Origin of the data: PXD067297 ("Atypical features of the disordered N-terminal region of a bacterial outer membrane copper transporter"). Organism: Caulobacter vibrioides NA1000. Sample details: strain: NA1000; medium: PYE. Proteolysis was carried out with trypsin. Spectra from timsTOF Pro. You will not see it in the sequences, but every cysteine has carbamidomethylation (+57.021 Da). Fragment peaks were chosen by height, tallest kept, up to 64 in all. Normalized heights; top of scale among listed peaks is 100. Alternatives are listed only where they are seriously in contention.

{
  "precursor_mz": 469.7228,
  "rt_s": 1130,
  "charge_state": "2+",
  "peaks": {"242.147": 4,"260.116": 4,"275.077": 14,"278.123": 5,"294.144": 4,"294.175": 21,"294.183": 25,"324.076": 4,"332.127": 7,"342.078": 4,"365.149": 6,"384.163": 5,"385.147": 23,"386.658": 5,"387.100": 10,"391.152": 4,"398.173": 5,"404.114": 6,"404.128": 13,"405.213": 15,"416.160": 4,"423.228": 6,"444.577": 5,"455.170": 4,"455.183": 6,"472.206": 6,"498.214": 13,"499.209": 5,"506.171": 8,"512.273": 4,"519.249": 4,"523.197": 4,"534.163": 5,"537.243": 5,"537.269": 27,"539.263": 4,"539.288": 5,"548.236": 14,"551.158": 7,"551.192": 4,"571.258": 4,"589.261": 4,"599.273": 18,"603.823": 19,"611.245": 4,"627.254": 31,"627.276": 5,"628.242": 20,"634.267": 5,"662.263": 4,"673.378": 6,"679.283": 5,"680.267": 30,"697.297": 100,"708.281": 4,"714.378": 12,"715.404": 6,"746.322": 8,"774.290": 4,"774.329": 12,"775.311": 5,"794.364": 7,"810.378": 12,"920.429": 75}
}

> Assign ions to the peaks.
y2	294.183
y3	423.228
y4	537.269
y5	697.297
y6	810.378
b2	242.147
y3-H2O	405.213
y4-H2O	519.249
y5-H2O	679.283
y5-NH3	680.267
b3-H2O	384.163
b3-NH3	385.147
b4-H2O	498.214
b5-H2O	627.254
b5-NH3	628.242
b6-H2O	774.329
b6-NH3	775.311
int(CNEF)	551.192

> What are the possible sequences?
{"QLCNEFK": 0.99}

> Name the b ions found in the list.
b2.